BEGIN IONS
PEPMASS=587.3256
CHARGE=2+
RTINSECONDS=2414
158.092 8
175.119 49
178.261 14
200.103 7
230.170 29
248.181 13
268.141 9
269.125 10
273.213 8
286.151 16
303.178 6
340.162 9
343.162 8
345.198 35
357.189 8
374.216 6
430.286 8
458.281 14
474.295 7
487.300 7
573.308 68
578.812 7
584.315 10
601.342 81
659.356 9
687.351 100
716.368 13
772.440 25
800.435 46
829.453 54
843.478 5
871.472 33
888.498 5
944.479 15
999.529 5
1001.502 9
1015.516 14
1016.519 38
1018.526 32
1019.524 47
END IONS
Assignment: (tmt)-DIDNLAQR
Confidence in the match: confident, 99%
Modifications: a TMT 6/10/11-plex tag on the N-terminus | Precursor error: +1.2 ppm | Matched intensity: 74% | Cleavages seen: 7 of 7 | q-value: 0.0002 | Neutral mass: 1172.637 Da | Order taken from the database: none
Peak labels: 687.351 [b(4)] | 601.342 [y(5)] | 573.308 [b(3)] | 829.453 [y(7)] | 175.119 [y(1)] | 800.435 [b(5)] | 345.198 [b(1)] | 871.472 [b(6)] | 230.170 [cleaved tag] | 772.440 [a(5)] | 286.151 [y(2)-NH3] | 458.281 [b(2)] | 716.368 [y(6)] | 584.315 [y(5)-NH3] | 659.356 [a(4)] | 357.189 [y(3)-NH3] | 343.162 [internal IDN] | 430.286 [a(2)] | 158.092 [y(1)-NH3] | 578.812 [precursor-NH3++] | 487.300 [y(4)] | 200.103 [internal AQ] | 303.178 [y(2)] | 374.216 [y(3)] | 843.478 [a(6)] | 999.529 [b(7)]

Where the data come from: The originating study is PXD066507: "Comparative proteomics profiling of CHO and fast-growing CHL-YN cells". The sample was sourced from Cricetulus griseus. Sample details: tmt channels: CHO-K1-IgG cells, CHL-YN-IgG cells, lung tissue (triplicates); fraction: 12. The sample was digested using trypsin. Fragmentation by HCD; spectra measured on Orbitrap Fusion Lumos.